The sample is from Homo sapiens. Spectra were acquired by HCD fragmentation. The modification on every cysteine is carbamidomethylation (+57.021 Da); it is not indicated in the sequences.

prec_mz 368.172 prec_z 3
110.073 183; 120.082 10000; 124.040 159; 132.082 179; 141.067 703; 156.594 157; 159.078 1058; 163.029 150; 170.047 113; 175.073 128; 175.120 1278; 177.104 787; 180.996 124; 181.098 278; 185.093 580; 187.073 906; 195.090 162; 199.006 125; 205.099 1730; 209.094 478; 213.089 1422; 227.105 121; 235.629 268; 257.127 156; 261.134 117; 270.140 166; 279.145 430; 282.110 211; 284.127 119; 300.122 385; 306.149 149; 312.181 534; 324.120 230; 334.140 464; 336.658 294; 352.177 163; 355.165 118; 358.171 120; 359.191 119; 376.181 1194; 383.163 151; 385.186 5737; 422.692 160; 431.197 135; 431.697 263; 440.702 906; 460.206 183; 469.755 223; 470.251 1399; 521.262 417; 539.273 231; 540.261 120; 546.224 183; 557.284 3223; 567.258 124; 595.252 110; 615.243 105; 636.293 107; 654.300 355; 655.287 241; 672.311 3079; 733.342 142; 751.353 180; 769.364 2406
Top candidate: FGEPDSTGHR (secure)
Modified residues: none
Monoisotopic mass: 1101.4839 Da
Species: Homo sapiens
Observed mass: 1101.494 Da
Peak labels:
- H immonium, 110.073
- F immonium, 120.082
- internal-TG-H2O, 141.067
- y2^2+, 156.594
- internal-TG, 159.078
- y1, 175.120
- a2, 177.104
- internal-PD-CO, 185.093
- internal-GE, 187.073
- internal-GH, 195.090
- b2, 205.099
- internal-EP-H2O, 209.094
- internal-PD, 213.089
- internal-EP, 227.105
- y4^2+, 235.629
- y7^3+, 257.127
- y5-H2O^2+, 270.140
- y5^2+, 279.145
- internal-PDS-H2O, 282.110
- internal-GEP, 284.127
- internal-PDS, 300.122
- a3, 306.149
- y2, 312.181
- b3, 334.140
- y6^2+, 336.658
- y3-NH3, 352.177
- y7-H2O^2+, 376.181
- y7^2+, 385.186
- b4, 431.197
- y8-H2O^2+, 440.702
- y4, 470.251
- y5-H2O, 539.273
- y5-NH3, 540.261
- b5, 546.224
- y5, 557.284
- internal-PDSTGH, 595.252
- b6-H2O, 615.243
- y6-H2O, 654.300
- y6-NH3, 655.287
- y6, 672.311
- y7-H2O, 751.353
- y7, 769.364